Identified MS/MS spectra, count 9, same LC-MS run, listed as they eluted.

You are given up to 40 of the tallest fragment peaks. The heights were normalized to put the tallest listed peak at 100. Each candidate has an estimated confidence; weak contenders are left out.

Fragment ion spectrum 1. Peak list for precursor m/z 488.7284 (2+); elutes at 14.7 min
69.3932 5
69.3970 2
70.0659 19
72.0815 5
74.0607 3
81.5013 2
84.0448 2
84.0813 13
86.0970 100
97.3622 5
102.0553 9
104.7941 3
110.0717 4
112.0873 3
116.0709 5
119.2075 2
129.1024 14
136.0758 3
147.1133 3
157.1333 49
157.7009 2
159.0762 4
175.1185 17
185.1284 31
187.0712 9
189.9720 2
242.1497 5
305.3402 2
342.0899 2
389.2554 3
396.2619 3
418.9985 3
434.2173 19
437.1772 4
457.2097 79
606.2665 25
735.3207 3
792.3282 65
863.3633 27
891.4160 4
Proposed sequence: LAGEGDAGMR, 99%
PTMs: none; Formula: C38H65N13O15S; Calculated monoisotopic mass: 975.4444 Da; Precursor error: -2.2 ppm; Explained intensity: 65%; Bonds covered: 6 of 9; Organism: Paracoccus denitrificans
Explained peaks:
69.3932 5 ?
69.3970 2 ?
70.0659 19 ?
72.0815 5 ?
74.0607 3 ?
81.5013 2 ?
84.0448 2 imm(E-18)
84.0813 13 ?
86.0970 100 imm(L/I)
97.3622 5 ?
102.0553 9 imm(E)
104.7941 3 ?
110.0717 4 ?
112.0873 3 imm(R-17)
116.0709 5 ?
119.2075 2 ?
129.1024 14 ?
136.0758 3 ?
147.1133 3 ?
157.1333 49 a2
157.7009 2 ?
159.0762 4 GE-28 internal
175.1185 17 y1
185.1284 31 b2
187.0712 9 GE internal
189.9720 2 ?
242.1497 5 b3
305.3402 2 ?
342.0899 2 ?
389.2554 3 ?
396.2619 3 ?
418.9985 3 ?
434.2173 19 y4
437.1772 4 ?
457.2097 79 ?
606.2665 25 y6
735.3207 3 ?
792.3282 65 y8
863.3633 27 y9
891.4160 4 ?

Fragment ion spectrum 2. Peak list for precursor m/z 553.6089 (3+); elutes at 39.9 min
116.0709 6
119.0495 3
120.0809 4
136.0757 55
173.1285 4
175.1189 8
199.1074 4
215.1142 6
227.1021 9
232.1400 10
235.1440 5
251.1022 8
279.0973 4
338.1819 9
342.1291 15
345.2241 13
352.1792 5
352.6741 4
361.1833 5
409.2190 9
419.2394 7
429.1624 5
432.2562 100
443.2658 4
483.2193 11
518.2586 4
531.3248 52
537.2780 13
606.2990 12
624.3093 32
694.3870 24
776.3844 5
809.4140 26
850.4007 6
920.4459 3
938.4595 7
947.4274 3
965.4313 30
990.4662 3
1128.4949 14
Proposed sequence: VTHAQSPEDYVSLGR, 99%
PTMs: none; Formula: C71H111N21O25; Calculated monoisotopic mass: 1657.8060 Da; Precursor error: -0.7 ppm; Explained intensity: 93%; Bonds covered: 12 of 14; Organism: Paracoccus denitrificans
Explained peaks:
116.0709 6 ?
119.0495 3 ?
120.0809 4 ?
136.0757 55 imm(Y)
173.1285 4 a2
175.1189 8 y1
199.1074 4 PE-28 internal
215.1142 6 y2-17
227.1021 9 PE internal
232.1400 10 y2
235.1440 5 ?
251.1022 8 DY-28 internal
279.0973 4 DY internal
338.1819 9 b3
342.1291 15 PED internal
345.2241 13 y3
352.1792 5 b7-18^2
352.6741 4 b7-17^2
361.1833 5 b7^2
409.2190 9 b4
419.2394 7 ?
429.1624 5 SPED internal
432.2562 100 y4
443.2658 4 ?
483.2193 11 b9^2
518.2586 4 y9^2
531.3248 52 y5
537.2780 13 b5
606.2990 12 b6-18
624.3093 32 b6
694.3870 24 y6
776.3844 5 ?
809.4140 26 y7
850.4007 6 b8
920.4459 3 y8-18
938.4595 7 y8
947.4274 3 b9-18
965.4313 30 b9
990.4662 3 ?
1128.4949 14 b10

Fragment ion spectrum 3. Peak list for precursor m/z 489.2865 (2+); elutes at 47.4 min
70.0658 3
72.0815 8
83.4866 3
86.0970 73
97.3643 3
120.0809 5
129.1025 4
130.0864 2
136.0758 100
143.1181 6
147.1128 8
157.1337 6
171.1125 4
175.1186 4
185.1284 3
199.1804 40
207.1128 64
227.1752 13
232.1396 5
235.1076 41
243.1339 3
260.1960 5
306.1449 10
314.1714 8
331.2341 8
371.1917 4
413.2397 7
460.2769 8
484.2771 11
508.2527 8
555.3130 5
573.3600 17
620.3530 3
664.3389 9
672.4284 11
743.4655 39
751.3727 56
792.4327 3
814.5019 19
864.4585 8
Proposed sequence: YAAVIEAIK, 99%
PTMs: none; Formula: C46H76N10O13; Calculated monoisotopic mass: 976.5593 Da; Precursor error: -0.9 ppm; Explained intensity: 71%; Bonds covered: 8 of 8; Organism: Paracoccus denitrificans
Explained peaks:
70.0658 3 ?
72.0815 8 imm(V)
83.4866 3 ?
86.0970 73 imm(L/I)
97.3643 3 ?
120.0809 5 ?
129.1025 4 y1-18
130.0864 2 y1-17
136.0758 100 imm(Y)
143.1181 6 AV-28 internal
147.1128 8 y1
157.1337 6 AI-28 internal
171.1125 4 AV internal
175.1186 4 ?
185.1284 3 AI internal
199.1804 40 ?
207.1128 64 a2
227.1752 13 ?
232.1396 5 ?
235.1076 41 b2
243.1339 3 IE internal
260.1960 5 y2
306.1449 10 b3
314.1714 8 IEA internal
331.2341 8 y3
371.1917 4 ?
413.2397 7 AVIE internal
460.2769 8 y4
484.2771 11 ?
508.2527 8 ?
555.3130 5 ?
573.3600 17 y5
620.3530 3 ?
664.3389 9 ?
672.4284 11 y6
743.4655 39 y7
751.3727 56 ?
792.4327 3 ?
814.5019 19 y8
864.4585 8 ?
Apparently also in the isolation window: ILSGVFEGR (2+), giving 175.1186 y1, 227.1752 b2, 232.1396 y2, 508.2527 y4, 664.3389 y6, 751.3727 y7, 864.4585 y8

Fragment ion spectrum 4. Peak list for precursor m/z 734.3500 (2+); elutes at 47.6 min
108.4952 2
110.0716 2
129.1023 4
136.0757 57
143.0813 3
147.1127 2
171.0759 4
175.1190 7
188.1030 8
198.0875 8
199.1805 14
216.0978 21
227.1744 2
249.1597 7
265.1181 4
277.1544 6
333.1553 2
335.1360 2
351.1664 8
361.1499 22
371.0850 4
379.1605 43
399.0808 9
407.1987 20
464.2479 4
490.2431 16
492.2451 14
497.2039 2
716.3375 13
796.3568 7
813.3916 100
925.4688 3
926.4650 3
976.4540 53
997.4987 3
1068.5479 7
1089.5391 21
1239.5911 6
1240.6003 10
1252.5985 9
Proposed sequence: NTYIYPPEPSMR, 99%
PTMs: none; Formula: C66H98N16O20S; Calculated monoisotopic mass: 1466.6864 Da; Precursor error: -0.6 ppm; Explained intensity: 84%; Bonds covered: 7 of 11; Organism: Paracoccus denitrificans
Explained peaks:
108.4952 2 ?
110.0716 2 ?
129.1023 4 ?
136.0757 57 imm(Y)
143.0813 3 ?
147.1127 2 ?
171.0759 4 ?
175.1190 7 y1
188.1030 8 a2
198.0875 8 b2-18
199.1805 14 ?
216.0978 21 b2
227.1744 2 ?
249.1597 7 YI-28 internal
265.1181 4 TY internal
277.1544 6 YI internal
333.1553 2 ?
335.1360 2 ?
351.1664 8 a3
361.1499 22 b3-18
371.0850 4 ?
379.1605 43 b3
399.0808 9 ?
407.1987 20 y7^2
464.2479 4 a4
490.2431 16 y4
492.2451 14 b4
497.2039 2 ?
716.3375 13 y6
796.3568 7 y7-17
813.3916 100 y7
925.4688 3 ?
926.4650 3 ?
976.4540 53 y8
997.4987 3 ?
1068.5479 7 ?
1089.5391 21 y9
1239.5911 6 ?
1240.6003 10 ?
1252.5985 9 y10

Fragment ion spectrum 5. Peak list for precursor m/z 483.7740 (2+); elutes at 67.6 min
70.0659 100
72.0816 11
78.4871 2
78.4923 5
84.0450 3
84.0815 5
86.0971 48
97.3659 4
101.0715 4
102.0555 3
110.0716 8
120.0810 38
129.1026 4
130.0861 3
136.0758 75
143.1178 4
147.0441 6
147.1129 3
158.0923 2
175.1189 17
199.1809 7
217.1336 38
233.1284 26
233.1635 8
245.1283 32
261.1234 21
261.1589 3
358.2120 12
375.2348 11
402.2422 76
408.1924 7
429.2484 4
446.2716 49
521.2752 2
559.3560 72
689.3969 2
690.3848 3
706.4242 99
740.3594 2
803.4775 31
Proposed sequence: YPFLASLR, 99%
PTMs: none; Formula: C47H71N11O11; Calculated monoisotopic mass: 965.5335 Da; Precursor error: -0.0 ppm; Explained intensity: 91%; Bonds covered: 6 of 7; Organism: Paracoccus denitrificans
Explained peaks:
70.0659 100 imm(P)
72.0816 11 ?
78.4871 2 ?
78.4923 5 ?
84.0450 3 ?
84.0815 5 ?
86.0971 48 imm(L/I)
97.3659 4 ?
101.0715 4 ?
102.0555 3 ?
110.0716 8 ?
120.0810 38 imm(F)
129.1026 4 ?
130.0861 3 ?
136.0758 75 imm(Y)
143.1178 4 ?
147.0441 6 ?
147.1129 3 ?
158.0923 2 y1-17
175.1189 17 y1
199.1809 7 ?
217.1336 38 PF-28 internal
233.1284 26 a2
233.1635 8 FL-28 internal
245.1283 32 PF internal
261.1234 21 b2
261.1589 3 FL internal
358.2120 12 y3-17
375.2348 11 y3
402.2422 76 y7^2
408.1924 7 b3
429.2484 4 y4-17
446.2716 49 y4
521.2752 2 b4
559.3560 72 y5
689.3969 2 y6-17
690.3848 3 ?
706.4242 99 y6
740.3594 2 ?
803.4775 31 y7

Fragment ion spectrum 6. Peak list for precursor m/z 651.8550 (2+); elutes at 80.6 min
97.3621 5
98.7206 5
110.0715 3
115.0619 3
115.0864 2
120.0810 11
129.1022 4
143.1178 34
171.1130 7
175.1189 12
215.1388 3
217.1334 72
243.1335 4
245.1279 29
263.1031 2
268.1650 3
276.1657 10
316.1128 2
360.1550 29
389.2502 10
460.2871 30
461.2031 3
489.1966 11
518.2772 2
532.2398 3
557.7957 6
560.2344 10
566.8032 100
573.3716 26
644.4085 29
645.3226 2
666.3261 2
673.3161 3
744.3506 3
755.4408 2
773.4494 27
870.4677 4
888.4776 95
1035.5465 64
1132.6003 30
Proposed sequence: GLPFDEALAITR, 99%
PTMs: none; Formula: C59H95N15O18; Calculated monoisotopic mass: 1301.6980 Da; Precursor error: -1.9 ppm; Explained intensity: 94%; Bonds covered: 10 of 11; Organism: Paracoccus denitrificans
Explained peaks:
97.3621 5 ?
98.7206 5 ?
110.0715 3 ?
115.0619 3 ?
115.0864 2 ?
120.0810 11 imm(F)
129.1022 4 ?
143.1178 34 a2
171.1130 7 b2
175.1189 12 y1
215.1388 3 IT internal
217.1334 72 PF-28 internal
243.1335 4 ?
245.1279 29 PF internal
263.1031 2 FD internal
268.1650 3 b3
276.1657 10 y2
316.1128 2 DEA internal
360.1550 29 PFD internal
389.2502 10 y3
460.2871 30 y4
461.2031 3 ?
489.1966 11 PFDE internal
518.2772 2 y9^2
532.2398 3 ?
557.7957 6 y10-18^2
560.2344 10 PFDEA internal
566.8032 100 y10^2
573.3716 26 y5
644.4085 29 y6
645.3226 2 ?
666.3261 2 ?
673.3161 3 PFDEAL internal
744.3506 3 ?
755.4408 2 y7-18
773.4494 27 y7
870.4677 4 y8-18
888.4776 95 y8
1035.5465 64 y9
1132.6003 30 y10

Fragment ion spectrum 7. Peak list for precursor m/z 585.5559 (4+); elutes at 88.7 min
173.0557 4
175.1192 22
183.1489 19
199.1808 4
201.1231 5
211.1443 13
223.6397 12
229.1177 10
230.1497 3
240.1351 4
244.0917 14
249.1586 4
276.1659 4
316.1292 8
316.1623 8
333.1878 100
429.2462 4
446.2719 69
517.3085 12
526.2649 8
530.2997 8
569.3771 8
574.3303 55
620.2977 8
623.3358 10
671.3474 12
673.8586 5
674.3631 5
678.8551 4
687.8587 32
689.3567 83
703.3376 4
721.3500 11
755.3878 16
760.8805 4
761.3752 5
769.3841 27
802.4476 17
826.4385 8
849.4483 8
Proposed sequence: KQSEFTKPIWEYLDGAIGTR, 99%
PTMs: none; Formula: C107H163N27O32; Calculated monoisotopic mass: 2338.1957 Da; Precursor error: -0.5 ppm; Explained intensity: 93%; Bonds covered: 14 of 19; Organism: Paracoccus denitrificans
Explained peaks:
173.0557 4 DG internal
175.1192 22 y1
183.1489 19 PI-28 internal
199.1808 4 ?
201.1231 5 LD-28 internal
211.1443 13 PI internal
223.6397 12 y4^2
229.1177 10 LD internal
230.1497 3 TK internal
240.1351 4 b2-17
244.0917 14 DGA internal
249.1586 4 ?
276.1659 4 y2
316.1292 8 WE internal
316.1623 8 y3-17
333.1878 100 y3
429.2462 4 y4-17
446.2719 69 y4
517.3085 12 y5
526.2649 8 PIWE internal
530.2997 8 b9^2
569.3771 8 ?
574.3303 55 y6
620.2977 8 b5
623.3358 10 b10^2
671.3474 12 y7-18
673.8586 5 ?
674.3631 5 ?
678.8551 4 b11-18^2
687.8587 32 b11^2
689.3567 83 y7
703.3376 4 b6-18
721.3500 11 b6
755.3878 16 ?
760.8805 4 b12-17^2
761.3752 5 b12-17^2 M+1
769.3841 27 b12^2
802.4476 17 y8
826.4385 8 ?
849.4483 8 b7

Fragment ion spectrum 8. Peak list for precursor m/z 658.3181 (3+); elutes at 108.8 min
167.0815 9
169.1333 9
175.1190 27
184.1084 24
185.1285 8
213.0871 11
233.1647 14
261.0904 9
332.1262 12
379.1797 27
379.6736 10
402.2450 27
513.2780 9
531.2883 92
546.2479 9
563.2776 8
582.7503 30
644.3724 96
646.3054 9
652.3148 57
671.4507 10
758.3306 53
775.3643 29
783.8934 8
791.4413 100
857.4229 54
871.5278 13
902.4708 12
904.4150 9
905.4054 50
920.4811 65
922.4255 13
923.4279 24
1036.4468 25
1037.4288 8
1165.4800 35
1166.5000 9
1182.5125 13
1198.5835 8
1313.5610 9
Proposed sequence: QMFRPDFMEFLENLR, 99%
PTMs: none; Formula: C89H133N23O24S2; Calculated monoisotopic mass: 1971.9335 Da; Precursor error: -0.5 ppm; Explained intensity: 85%; Bonds covered: 11 of 14; Organism: Paracoccus denitrificans
Explained peaks:
167.0815 9 ?
169.1333 9 ?
175.1190 27 y1
184.1084 24 ?
185.1285 8 ?
213.0871 11 PD internal
233.1647 14 ?
261.0904 9 ME internal
332.1262 12 ?
379.1797 27 a3
379.6736 10 b6-17^2
402.2450 27 y3
513.2780 9 y4-18
531.2883 92 y4
546.2479 9 b4-17
563.2776 8 b4
582.7503 30 b9-18^2
644.3724 96 y5
646.3054 9 ?
652.3148 57 p-18^3
671.4507 10 ?
758.3306 53 b6-17
775.3643 29 b6
783.8934 8 y12^2
791.4413 100 y6
857.4229 54 y13^2
871.5278 13 ?
902.4708 12 y7-18
904.4150 9 b7-18
905.4054 50 b7-17
920.4811 65 y7
922.4255 13 b7
923.4279 24 ?
1036.4468 25 b8-17
1037.4288 8 ?
1165.4800 35 b9-17
1166.5000 9 ?
1182.5125 13 b9
1198.5835 8 y9
1313.5610 9 ?

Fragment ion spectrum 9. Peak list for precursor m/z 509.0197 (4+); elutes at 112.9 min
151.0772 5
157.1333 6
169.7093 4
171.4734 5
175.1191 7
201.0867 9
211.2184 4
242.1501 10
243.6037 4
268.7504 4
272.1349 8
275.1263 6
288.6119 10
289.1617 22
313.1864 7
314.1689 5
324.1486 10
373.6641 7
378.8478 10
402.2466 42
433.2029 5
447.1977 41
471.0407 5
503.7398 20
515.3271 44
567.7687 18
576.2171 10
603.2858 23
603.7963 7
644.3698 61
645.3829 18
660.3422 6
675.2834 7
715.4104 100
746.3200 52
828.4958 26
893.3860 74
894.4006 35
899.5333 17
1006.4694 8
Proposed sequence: HHEGDVAFIQALAELLNR, 99%
PTMs: none; Formula: C90H141N27O27; Calculated monoisotopic mass: 2032.0490 Da; Precursor error: +0.3 ppm; Explained intensity: 84%; Bonds covered: 14 of 17; Organism: Paracoccus denitrificans
Explained peaks:
151.0772 5 ?
157.1333 6 ?
169.7093 4 ?
171.4734 5 ?
175.1191 7 y1
201.0867 9 AE internal
211.2184 4 ?
242.1501 10 IQ internal
243.6037 4 ?
268.7504 4 ?
272.1349 8 y2-17
275.1263 6 b2
288.6119 10 b5^2
289.1617 22 y2
313.1864 7 IQA internal
314.1689 5 LAE internal
324.1486 10 ?
373.6641 7 b7^2
378.8478 10 b10^3
402.2466 42 y3
433.2029 5 ?
447.1977 41 b8^2
471.0407 5 ?
503.7398 20 b9^2
515.3271 44 y4
567.7687 18 b10^2
576.2171 10 b5
603.2858 23 b11^2
603.7963 7 ?
644.3698 61 y5
645.3829 18 ?
660.3422 6 ?
675.2834 7 b6
715.4104 100 y6
746.3200 52 b7
828.4958 26 y7
893.3860 74 b8
894.4006 35 ?
899.5333 17 y8
1006.4694 8 b9

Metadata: Organism of origin: Paracoccus denitrificans SD1. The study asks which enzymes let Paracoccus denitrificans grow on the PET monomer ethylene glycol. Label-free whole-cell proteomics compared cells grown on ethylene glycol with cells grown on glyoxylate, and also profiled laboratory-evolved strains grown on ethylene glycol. Cell pellets lysed in detergent with heat and sonication, reduced (TCEP), alkylated (iodoacetamide), SP3 cleanup and tryptic digest, C18 desalting; nanoLC C18 reversed-phase, Orbitrap, data-independent acquisition. Experimental condition: material: cells. Enzyme used for proteolysis: trypsin. These are HCD spectra acquired on Orbitrap Exploris 480.